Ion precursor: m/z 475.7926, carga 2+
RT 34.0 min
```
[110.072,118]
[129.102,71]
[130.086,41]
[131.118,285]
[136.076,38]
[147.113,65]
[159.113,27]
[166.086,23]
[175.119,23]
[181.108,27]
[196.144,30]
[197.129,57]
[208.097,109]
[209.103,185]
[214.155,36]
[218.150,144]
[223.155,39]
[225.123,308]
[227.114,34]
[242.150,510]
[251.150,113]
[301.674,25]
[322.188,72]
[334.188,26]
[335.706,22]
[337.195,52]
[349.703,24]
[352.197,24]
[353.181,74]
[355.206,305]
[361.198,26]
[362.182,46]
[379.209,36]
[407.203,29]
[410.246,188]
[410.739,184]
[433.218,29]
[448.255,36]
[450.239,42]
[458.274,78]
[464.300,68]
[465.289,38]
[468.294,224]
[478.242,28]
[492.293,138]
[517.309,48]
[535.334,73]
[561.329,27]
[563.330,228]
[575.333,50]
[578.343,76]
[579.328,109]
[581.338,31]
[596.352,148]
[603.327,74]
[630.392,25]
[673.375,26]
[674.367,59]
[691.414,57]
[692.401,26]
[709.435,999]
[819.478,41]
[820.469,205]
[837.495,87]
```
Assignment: IQLQLHAK
How sure: 99%
PTMs: none; Elemental formula: C43H75N13O11; Calculated mass: 949.5709 Da; Precursor error: -0.3 ppm; Explained intensity: 64%; Bond coverage: 7 of 7; Organism: Homo sapiens; Precursor neutral mass: 949.571 Da
Marked peaks:
110.07,imm H
129.10,y1-H2O+
130.09,y1-NH3+
147.11,y1+
181.11,HA-CO internal
209.10,HA internal
214.16,a2+
218.15,y2+
223.16,LH-CO internal
225.12,b2-NH3+
242.15,b2+
251.15,LH internal
322.19,LHA internal
355.21,y3+
379.21,QLH internal
410.74,y7-NH3++
468.29,y4+
492.29,LQLH internal
579.33,y5-NH3+
596.35,y5+
709.44,y6+
820.47,y7-NH3+
837.50,y7+

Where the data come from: The sample was obtained from Homo sapiens. Peptides were fragmented with HCD.